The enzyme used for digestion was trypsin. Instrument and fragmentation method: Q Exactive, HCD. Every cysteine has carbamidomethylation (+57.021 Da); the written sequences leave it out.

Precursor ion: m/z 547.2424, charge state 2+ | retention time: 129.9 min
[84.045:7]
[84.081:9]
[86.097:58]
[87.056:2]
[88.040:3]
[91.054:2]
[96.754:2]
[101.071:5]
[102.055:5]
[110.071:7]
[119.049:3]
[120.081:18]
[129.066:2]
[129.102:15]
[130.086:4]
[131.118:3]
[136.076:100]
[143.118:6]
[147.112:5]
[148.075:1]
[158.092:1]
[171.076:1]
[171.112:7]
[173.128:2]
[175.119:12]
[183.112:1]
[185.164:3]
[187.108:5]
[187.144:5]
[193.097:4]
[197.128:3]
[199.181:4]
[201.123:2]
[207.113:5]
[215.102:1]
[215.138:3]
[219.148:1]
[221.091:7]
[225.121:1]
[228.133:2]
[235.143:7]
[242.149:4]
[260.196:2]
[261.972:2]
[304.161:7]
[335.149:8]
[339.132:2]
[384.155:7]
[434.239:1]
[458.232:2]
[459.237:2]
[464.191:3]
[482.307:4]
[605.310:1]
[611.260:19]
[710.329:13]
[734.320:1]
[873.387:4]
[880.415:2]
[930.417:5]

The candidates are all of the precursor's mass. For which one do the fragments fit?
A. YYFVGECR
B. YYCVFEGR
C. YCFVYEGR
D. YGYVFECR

D - YGYVFECR. b and y ions matched to peaks: 4 for A, 3 for B, 2 for C and 9 for D.

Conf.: secure, 99%
What each peak is:
ion	m/z
y1	175.12
y2	335.15
y3	464.19
y4	611.26
y5	710.33
y6	873.39
y7	930.42
b2	221.09
b3	384.16
y1-NH3	158.09
a2	193.10
Imm-E-H2O	84.05
Imm-E	102.06
Imm-F	120.08
Imm-Y	136.08